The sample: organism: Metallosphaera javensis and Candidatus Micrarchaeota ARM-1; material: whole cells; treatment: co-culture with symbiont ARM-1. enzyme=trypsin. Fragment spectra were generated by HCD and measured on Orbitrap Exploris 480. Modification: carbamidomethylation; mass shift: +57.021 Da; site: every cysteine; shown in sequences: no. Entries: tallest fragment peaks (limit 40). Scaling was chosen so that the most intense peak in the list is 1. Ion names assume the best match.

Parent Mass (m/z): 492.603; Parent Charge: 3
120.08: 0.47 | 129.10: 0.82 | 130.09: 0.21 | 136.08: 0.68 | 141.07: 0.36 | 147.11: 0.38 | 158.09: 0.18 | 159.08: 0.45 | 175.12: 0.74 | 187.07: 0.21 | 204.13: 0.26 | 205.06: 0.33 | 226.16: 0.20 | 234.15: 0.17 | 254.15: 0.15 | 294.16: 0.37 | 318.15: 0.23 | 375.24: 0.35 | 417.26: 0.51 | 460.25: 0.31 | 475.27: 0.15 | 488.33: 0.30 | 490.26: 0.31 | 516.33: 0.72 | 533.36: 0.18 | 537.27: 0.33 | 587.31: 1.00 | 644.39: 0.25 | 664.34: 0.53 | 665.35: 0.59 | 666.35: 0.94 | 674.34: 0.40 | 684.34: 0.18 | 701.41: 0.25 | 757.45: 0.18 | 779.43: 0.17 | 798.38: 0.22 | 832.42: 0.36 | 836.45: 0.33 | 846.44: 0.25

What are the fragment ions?
175.12 → y1
375.24 → y3
490.26 → y4
587.31 → y5
294.16 → y5++
674.34 → y6
832.42 → y8
417.26 → b3
516.33 → b4
644.39 → b5
701.41 → b6
158.09 → y1-NH3
488.33 → a4
120.08 → immonium F

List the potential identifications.
1. RIFVQGTSPDSIR: 0.99

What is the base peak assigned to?
The identity of the m/z 587.31 peak is y5: the last 5 residues (PDSIR), charge 1+.

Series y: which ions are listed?
y1, y3, y4, y5, y6 and y8.

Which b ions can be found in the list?
b3, b4, b5 and b6.

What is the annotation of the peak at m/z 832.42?
The ion y8 gives the peak at m/z 832.42; it corresponds to the last 8 residues (GTSPDSIR), charge 1+.